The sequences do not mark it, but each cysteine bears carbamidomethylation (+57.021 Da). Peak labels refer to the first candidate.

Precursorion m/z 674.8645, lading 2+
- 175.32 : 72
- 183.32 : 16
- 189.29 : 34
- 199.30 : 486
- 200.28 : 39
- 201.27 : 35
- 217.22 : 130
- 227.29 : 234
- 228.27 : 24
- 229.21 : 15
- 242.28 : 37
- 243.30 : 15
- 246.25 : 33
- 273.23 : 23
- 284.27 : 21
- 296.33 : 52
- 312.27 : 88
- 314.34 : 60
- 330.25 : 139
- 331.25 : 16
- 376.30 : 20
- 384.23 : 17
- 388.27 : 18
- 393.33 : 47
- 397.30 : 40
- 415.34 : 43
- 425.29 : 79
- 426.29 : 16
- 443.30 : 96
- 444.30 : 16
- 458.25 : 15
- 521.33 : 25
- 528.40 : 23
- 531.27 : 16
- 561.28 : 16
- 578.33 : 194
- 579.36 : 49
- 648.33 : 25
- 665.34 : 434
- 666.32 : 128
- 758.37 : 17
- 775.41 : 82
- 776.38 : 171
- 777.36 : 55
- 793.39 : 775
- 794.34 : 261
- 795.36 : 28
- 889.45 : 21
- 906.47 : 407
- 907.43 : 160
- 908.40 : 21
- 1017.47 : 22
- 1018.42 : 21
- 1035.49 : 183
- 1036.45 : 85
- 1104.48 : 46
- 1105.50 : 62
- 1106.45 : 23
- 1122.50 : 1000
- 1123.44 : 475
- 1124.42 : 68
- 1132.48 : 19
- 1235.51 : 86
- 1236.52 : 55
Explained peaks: y1 +R = 175.32, y2 +A = 246.25, y3 +F = 393.33, y4 +Q = 521.33, y5 +G = 578.33, y6 +S = 665.34, y7 +Q = 793.39, y7 2+ = 397.30, y8 +I = 906.47, y9 +E = 1035.49, y10 +S = 1122.50, y11 +L = 1235.51, b2 +IL = 227.29, b3 +S = 314.34, b4 +E = 443.30, y3-NH3 = 376.30, y6-NH3 = 648.33, y7-H2O = 775.41, y7-NH3 = 776.38, y8-NH3 = 889.45, y9-H2O = 1017.47, y10-H2O = 1104.48, y10-NH3 = 1105.50, b3-H2O = 296.33, b4-H2O = 425.29, a2 = 199.30, a4 = 415.34, a5 = 528.40, b4-H2O M+1 = 426.29, b4 M+1 = 444.30, y5 M+1 = 579.36, y6 M+1 = 666.32, y7-NH3 M+1 = 777.36, y7 M+1 = 794.34, y8 M+1 = 907.43, y9 M+1 = 1036.45, y10-NH3 M+1 = 1106.45, y10 M+1 = 1123.44, y11 M+1 = 1236.52
Best match: ILSEIQSGQFAR (very high)
Modifications: none | Formula: C59H97N17O19 | Calculated mass: 1347.7147 Da | Precursor mass error: -0.2 ppm | Cleavages seen: 11 of 11 | Protein match: Ketol-acid reductoisomerase (NADP(+)) (ilvC, Q10WP7) | Residues: 278-289 | Taxon: Trichodesmium erythraeum

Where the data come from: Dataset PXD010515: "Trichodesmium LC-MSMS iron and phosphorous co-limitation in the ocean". Origin (species): Trichodesmium erythraeum IMS101. Sample details: strain: IMS101. Digestion was done with trypsin. Measured on Orbitrap Fusion. Expect fragment mass errors of up to 0.5 m/z.